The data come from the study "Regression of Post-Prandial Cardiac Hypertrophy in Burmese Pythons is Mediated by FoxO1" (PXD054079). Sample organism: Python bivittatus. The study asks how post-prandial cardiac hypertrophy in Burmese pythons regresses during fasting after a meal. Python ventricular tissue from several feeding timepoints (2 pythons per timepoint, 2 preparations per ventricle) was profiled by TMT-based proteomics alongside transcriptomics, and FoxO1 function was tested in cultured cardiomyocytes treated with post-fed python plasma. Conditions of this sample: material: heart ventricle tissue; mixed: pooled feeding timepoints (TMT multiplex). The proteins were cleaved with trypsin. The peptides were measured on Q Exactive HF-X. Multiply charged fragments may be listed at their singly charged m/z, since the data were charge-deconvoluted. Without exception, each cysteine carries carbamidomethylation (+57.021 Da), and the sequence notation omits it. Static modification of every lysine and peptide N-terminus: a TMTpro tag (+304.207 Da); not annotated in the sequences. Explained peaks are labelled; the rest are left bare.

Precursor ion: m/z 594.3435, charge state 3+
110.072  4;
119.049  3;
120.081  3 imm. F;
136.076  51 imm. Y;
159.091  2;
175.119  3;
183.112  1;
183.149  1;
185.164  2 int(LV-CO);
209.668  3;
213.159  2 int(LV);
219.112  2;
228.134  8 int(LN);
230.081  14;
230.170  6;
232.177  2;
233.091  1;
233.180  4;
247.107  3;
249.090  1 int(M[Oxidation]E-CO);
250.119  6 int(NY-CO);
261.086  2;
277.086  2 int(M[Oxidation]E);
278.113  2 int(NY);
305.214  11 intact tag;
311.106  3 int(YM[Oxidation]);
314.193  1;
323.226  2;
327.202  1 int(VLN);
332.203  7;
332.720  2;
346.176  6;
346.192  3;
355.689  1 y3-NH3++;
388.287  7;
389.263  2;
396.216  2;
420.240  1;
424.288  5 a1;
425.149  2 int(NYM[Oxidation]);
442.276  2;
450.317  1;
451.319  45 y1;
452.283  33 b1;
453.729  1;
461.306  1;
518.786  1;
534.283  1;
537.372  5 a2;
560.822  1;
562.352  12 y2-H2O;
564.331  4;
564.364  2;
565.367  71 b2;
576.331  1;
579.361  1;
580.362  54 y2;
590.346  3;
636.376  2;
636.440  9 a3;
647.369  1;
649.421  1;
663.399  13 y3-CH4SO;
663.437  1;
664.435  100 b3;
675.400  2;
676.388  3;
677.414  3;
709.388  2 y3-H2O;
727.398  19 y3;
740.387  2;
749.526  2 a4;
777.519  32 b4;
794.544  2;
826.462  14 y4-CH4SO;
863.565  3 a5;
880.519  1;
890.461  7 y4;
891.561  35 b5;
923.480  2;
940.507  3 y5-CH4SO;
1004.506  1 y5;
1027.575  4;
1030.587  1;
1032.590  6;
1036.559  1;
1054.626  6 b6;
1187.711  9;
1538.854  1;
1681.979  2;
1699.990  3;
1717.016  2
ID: FLVLNYM[Oxidation]EK (very high, 99%)
Modifications: oxidation on M7
Monoisotopic mass: 1780.0090 Da
Mass error: -0.2 ppm
Neutral mass: 1780.009 Da
Order taken from the database: none